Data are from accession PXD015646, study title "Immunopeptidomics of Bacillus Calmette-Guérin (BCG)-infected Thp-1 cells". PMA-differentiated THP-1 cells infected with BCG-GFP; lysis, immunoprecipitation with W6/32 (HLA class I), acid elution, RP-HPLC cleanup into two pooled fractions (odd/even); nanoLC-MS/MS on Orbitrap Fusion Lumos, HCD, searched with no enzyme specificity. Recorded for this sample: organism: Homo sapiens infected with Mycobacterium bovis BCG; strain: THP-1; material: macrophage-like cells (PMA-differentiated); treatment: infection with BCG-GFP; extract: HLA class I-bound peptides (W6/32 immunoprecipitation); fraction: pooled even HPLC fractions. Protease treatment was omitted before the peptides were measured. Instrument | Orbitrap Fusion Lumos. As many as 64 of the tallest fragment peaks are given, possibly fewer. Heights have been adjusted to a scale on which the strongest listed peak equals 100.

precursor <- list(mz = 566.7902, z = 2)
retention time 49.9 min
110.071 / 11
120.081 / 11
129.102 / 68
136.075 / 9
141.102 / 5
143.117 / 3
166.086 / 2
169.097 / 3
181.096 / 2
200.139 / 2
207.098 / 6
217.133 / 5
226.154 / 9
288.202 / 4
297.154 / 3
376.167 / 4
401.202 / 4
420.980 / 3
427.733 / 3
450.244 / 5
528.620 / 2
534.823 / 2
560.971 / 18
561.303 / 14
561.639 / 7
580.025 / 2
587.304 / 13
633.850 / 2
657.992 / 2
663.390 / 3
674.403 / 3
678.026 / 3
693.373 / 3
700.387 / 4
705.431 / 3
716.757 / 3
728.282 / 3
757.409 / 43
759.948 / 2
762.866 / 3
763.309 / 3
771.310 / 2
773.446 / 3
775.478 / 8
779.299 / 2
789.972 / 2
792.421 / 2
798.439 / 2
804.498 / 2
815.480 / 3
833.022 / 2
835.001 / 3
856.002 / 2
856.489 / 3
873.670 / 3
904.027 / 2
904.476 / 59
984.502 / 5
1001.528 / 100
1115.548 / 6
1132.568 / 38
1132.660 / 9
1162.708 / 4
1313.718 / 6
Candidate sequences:
1. MPFGLHRQF, 99%
Monoisotopic mass: 1131.5648 Da
Intensity explained: 52%
Order taken from the database: R7-Q8
Explained peaks:
y8+	1001.528
y7+	904.476
y6+	757.409
prec+	1132.568
y4+	587.304
imm F	120.081
imm H	110.071
y8-NH3+	984.502
y3+	450.244
y5+	700.387
b3+	376.167
y1+	166.086